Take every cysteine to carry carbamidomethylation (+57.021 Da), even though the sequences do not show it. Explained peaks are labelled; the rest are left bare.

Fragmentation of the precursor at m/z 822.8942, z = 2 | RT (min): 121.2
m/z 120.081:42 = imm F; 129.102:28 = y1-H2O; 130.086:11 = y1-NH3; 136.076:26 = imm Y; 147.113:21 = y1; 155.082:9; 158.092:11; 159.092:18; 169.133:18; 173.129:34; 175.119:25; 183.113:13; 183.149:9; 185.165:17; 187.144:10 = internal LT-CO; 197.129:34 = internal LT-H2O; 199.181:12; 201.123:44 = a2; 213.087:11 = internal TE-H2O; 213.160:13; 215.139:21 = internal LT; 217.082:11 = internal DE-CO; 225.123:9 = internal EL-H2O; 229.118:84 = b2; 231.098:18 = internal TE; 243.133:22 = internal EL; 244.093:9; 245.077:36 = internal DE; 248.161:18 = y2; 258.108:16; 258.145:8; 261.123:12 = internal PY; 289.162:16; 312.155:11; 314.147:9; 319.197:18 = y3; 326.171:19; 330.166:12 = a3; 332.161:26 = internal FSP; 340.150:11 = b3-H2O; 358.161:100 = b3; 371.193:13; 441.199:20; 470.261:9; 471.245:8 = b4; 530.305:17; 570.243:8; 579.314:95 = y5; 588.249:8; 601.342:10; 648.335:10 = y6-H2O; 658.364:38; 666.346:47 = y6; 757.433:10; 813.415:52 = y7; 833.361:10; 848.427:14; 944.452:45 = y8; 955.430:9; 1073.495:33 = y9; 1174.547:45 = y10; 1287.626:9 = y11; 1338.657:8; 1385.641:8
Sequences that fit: {"IDELTEMFSPYATK": "99%"}
Modified residues: none; Formula: C74H113N15O25S; Calculated monoisotopic mass: 1643.7753 Da; Mass error: -0.9 ppm; Backbone bonds with an ion: 11 of 13; Precursor neutral mass: 1643.774 Da; Order not fixed by the main ion series: I1-D2, P10-Y11

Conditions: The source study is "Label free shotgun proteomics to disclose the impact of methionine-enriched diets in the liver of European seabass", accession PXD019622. Sample: Dicentrarchus labrax. Proteolytic enzyme: trypsin. Spectra were acquired on Q Exactive.